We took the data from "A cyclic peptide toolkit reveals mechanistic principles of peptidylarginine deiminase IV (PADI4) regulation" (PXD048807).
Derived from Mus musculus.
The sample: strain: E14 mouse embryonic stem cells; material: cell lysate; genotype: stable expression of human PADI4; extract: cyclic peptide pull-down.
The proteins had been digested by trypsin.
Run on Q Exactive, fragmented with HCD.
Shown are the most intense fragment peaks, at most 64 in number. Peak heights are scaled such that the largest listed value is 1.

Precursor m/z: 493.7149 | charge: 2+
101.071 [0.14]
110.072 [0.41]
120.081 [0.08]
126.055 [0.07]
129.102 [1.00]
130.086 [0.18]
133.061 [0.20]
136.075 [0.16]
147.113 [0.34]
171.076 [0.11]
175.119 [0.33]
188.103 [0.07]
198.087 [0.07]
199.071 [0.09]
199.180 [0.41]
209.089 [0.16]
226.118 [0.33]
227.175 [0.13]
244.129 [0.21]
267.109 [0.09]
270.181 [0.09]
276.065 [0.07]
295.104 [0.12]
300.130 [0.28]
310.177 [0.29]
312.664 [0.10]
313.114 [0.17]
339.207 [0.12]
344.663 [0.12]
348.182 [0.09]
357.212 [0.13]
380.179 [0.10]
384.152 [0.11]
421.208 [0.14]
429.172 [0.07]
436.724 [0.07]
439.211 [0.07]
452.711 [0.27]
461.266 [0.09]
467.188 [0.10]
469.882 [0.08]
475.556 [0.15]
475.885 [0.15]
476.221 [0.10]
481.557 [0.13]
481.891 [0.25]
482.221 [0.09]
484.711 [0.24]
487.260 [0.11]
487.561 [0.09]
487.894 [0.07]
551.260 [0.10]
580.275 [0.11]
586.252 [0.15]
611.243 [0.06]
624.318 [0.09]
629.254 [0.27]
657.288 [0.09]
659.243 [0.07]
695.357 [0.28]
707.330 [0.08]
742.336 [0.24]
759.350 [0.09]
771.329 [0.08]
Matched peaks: 147.113 is y1, 310.177 is y2, 439.211 is y3, 586.252 is y4, 657.288 is y5, 771.329 is y6, 129.102 is y1-H2O, 130.086 is y1-NH3, 421.208 is y3-H2O, 707.330 is y6-CH4SO, 198.087 is b2-H2O, 199.071 is b2-NH3, 313.114 is b3-NH3, 384.152 is b4-NH3, 659.243 is b6-H2O, 101.071 is a1, 188.103 is a2, 484.711 is prec-H2O++, 136.075 is imm(Y)
Likeliest peptide: QSNAM[Oxidation]EYK
Match probability: 0.99
Other contenders: none in contention
Modified residues: oxidation on M5; Precursor error: -2.3 ppm; Matched intensity: 34%; Cleavages seen: 6 of 7; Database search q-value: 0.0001